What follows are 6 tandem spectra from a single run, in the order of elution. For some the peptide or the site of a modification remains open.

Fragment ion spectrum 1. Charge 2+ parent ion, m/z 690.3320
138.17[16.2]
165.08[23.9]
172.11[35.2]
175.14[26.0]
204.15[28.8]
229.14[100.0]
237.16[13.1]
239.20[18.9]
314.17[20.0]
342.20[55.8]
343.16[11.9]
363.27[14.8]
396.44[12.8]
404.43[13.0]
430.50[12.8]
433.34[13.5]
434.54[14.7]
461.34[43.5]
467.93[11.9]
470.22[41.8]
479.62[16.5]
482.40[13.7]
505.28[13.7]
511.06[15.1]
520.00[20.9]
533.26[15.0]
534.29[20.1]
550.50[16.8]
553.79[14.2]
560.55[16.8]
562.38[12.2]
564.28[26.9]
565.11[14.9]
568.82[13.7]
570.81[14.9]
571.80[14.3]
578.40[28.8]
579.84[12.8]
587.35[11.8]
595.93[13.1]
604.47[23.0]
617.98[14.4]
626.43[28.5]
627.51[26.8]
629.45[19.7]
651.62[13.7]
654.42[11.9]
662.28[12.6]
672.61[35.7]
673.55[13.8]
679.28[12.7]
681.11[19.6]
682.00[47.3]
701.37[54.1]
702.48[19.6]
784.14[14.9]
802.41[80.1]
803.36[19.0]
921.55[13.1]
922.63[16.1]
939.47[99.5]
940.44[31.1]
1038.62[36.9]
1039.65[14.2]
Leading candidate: NGGLVHTHC[+57.0215]AASR (prob. 99%)
Backbone bonds with an ion: 8 of 12
Annotated peaks:
ion	m/z
y1	175.14
y5	564.28
y6	701.37
y7	802.41
y8	939.47
y8 2+	470.22
y9	1038.62
y9 2+	520.00
b2	172.11
b3	229.14
b4	342.20
b6	578.40
b7-NH3	662.28
a4	314.17
y6 isotope	702.48
y7 isotope	803.36
y8 isotope	940.44
y9 isotope	1039.65

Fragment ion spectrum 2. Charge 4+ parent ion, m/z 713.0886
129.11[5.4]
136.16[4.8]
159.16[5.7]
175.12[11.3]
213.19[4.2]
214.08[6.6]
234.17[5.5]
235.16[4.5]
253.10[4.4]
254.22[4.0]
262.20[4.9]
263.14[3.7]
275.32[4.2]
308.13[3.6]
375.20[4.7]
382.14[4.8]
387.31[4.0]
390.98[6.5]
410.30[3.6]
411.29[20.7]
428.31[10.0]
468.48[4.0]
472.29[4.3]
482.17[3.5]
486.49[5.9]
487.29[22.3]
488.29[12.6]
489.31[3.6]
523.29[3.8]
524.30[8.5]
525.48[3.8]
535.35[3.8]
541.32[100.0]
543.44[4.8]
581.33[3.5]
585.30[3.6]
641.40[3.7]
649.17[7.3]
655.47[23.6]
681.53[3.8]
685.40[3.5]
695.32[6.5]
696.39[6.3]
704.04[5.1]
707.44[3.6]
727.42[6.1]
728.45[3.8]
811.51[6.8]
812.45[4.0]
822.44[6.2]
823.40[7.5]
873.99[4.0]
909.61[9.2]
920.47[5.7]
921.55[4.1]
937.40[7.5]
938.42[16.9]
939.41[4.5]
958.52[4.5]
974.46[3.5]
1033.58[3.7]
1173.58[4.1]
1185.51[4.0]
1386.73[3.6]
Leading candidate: GSSVDAPPRPC[+57.0215]HTTPDSQFGTEHVLR at M+1 (prob. 50%)
Annotated peaks:
ion	m/z
y1	175.12
y3	387.31
y4	524.30
y7	811.51
y8	958.52
y10	1173.58
y17-H2O 3+	655.47
b3-H2O	214.08
b5-H2O	428.31
y4 isotope	525.48
y7 isotope	812.45

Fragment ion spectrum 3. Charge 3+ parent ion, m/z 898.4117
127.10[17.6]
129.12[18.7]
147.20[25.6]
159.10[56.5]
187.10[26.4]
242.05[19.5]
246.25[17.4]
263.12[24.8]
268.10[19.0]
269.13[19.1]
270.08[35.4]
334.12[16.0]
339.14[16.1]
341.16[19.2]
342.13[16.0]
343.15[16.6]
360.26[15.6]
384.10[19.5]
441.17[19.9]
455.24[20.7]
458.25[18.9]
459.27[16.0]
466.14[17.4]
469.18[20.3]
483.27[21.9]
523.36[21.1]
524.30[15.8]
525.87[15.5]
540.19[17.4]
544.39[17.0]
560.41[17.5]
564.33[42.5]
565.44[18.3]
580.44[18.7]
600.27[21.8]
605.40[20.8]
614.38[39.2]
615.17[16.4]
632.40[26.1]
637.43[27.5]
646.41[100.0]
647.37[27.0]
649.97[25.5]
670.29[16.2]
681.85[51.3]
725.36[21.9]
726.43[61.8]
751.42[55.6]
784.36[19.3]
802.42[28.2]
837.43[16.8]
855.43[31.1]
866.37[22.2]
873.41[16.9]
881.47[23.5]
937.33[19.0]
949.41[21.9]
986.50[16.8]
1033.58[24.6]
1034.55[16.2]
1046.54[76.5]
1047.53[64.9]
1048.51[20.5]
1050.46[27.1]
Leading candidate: PTQRDSSTMSHTVAGGGSGDHSHQVR at M+1 (prob. 35%)
Annotated peaks:
ion	m/z
y4 2+	270.08
y20 3+	670.29
b4	483.27
b6 2+	343.15
b8	873.41
b8-H2O	855.43
b9-H2O	986.50
a4 or y14 3+	455.24

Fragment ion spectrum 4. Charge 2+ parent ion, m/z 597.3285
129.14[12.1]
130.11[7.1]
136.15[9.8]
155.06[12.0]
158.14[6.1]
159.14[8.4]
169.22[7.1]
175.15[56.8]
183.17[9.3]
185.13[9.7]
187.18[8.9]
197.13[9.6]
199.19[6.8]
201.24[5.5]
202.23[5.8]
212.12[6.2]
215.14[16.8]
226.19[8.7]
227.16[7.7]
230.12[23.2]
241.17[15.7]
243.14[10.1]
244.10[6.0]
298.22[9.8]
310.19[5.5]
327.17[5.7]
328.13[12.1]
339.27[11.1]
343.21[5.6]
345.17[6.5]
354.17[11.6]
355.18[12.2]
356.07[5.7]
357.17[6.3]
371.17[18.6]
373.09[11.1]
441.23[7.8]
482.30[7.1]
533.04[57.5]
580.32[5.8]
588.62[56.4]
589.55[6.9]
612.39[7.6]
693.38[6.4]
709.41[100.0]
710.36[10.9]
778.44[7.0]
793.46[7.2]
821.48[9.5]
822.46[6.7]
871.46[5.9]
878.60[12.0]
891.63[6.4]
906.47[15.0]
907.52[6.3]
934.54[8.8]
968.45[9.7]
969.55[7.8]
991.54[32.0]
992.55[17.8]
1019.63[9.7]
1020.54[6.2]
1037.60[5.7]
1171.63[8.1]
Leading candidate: ELLQESALIR and a sodium ion in place of a proton (+21.982 Da), position not fixed by the fragments (prob. 70%); or GSAPTAARHGLR (prob. 10%)
The fragments do not clearly separate these candidates.
Annotated peaks (first sequence):
ion	m/z
y1	175.15
y6	710.36
y9 2+	533.04
b2	243.14
b7	793.46
b8	906.47
b9	1019.63
y1-NH3	158.14
y6-NH3	693.38
y7-NH3	821.48
y8-NH3	934.54
a2	215.14
a3	328.13
a9	991.54
p-H2O 2+	588.62
b8 isotope	907.52
b9 isotope	1020.54

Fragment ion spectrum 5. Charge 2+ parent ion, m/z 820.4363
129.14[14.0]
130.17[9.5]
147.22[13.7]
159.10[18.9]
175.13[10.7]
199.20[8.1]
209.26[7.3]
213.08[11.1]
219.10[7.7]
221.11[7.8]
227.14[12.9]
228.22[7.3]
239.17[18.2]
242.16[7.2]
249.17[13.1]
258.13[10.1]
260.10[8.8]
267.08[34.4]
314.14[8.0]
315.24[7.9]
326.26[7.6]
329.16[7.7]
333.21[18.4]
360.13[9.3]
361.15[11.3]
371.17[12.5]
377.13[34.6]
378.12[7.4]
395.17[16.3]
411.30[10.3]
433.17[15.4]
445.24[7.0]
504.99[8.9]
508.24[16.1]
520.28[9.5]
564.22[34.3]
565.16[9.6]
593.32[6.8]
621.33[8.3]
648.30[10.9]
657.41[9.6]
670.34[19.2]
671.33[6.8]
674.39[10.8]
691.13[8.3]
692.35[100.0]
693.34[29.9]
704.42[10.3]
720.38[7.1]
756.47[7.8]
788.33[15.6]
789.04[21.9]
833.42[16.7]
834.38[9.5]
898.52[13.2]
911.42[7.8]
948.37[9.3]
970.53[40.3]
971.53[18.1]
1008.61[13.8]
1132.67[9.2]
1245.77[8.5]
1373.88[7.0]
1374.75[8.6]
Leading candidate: HEQILVLDPPTDLK with a sodium ion in place of a proton (+21.982 Da); the site is not settled (prob. 90%)
Annotated peaks:
ion	m/z
y1	147.22
y2	260.10
y6	692.35
y10	1132.67
y11	1245.77
y12	1373.88
b2	267.08
b3	395.17
b4	508.24
b5	621.33
b6	720.38
b7	833.42
b8	948.37
y1-H2O	129.14
y2-H2O	242.16
y6-H2O	674.39
b2-H2O	249.17
b3-H2O	377.13
a2	239.17
a5	593.32
y6 isotope	693.34
b7 isotope	834.38

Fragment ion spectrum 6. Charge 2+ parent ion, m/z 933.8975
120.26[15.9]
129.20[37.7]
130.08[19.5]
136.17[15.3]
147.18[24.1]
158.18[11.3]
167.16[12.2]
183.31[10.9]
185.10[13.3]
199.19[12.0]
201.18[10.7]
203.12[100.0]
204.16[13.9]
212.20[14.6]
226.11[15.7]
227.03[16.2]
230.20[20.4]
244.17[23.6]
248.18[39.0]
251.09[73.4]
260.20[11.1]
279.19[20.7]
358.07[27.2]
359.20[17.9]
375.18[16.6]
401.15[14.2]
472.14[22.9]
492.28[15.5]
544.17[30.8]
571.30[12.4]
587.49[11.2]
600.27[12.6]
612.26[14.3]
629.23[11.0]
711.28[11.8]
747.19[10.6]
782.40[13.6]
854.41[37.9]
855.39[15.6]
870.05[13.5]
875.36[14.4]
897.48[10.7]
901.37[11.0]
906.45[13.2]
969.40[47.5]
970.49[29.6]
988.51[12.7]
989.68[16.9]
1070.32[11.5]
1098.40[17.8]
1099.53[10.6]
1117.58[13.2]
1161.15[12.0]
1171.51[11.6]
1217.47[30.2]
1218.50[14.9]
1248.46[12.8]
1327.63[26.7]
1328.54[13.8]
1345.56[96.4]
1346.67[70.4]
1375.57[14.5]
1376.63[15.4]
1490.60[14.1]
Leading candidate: FMQDPMEIFVDDETK, carrying a sodium ion in place of a proton (+21.982 Da) at an undetermined site (prob. 90%)
Annotated peaks:
ion	m/z
y1	147.18
y2	248.18
y4	492.28
y5	629.23
y7	875.36
y8	988.51
y9	1117.58
y10	1248.46
y11	1345.56
b2	279.19
b11	1375.57
b12	1490.60
y1-H2O	129.20
y2-H2O	230.20
y5-NH3	612.26
y6-NH3	711.28
y11-H2O	1327.63
a2	251.09
y11-H2O isotope	1328.54
y11 isotope	1346.67
b11 isotope	1376.63

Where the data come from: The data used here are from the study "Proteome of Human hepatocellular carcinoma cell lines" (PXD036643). Biological source: Homo sapiens. Recorded for this sample: run type: fraction series; strain: HCCLM3; material: cultured cells; health: hepatocellular carcinoma; medium: DMEM with 10% fetal bovine serum; extract: whole-cell lysate tryptic peptides, high-pH reversed-phase fractionated; fraction: 3. Digestion was done with trypsin. Instrument: Q Exactive HF (fragmentation by HCD). Expect fragment mass errors of up to 0.5 m/z.